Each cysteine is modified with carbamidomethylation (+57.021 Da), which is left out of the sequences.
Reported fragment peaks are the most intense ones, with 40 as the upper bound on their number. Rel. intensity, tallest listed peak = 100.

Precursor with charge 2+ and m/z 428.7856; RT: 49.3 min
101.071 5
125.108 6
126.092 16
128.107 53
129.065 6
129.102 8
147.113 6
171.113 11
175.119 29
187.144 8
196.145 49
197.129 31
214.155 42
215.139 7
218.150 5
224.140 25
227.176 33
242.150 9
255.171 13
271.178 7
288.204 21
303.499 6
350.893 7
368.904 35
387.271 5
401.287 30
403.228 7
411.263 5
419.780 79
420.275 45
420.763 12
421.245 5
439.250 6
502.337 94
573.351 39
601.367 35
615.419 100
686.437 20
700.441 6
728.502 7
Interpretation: QIITILR (prob. 0.99)
Modifications: none
Theoretical neutral mass: 855.5542 Da
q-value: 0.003
Residues the ladder does not order: none
Peak identities:
ion	m/z
y5	615.419
y4	502.337
precursor-H2O++	419.780
precursor-NH3++	420.275
a2	214.155
internal II	227.176
internal IT-H2O	197.129
y3	401.287
y1	175.119
b2-H2O	224.140
y2	288.204
b2	242.150
internal IT-CO	187.144
internal IT	215.139
y2-NH3	271.178
y6	728.502
a1	101.071

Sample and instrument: The sample was obtained from Cohnella sp. The sample: strain: 56 VKM B-36720; genome: JAZDQE000000000; material: culture supernatant (secretome); extract: in-gel tryptic digest. Cleaved with trypsin. Measured on Q Exactive HF (HCD).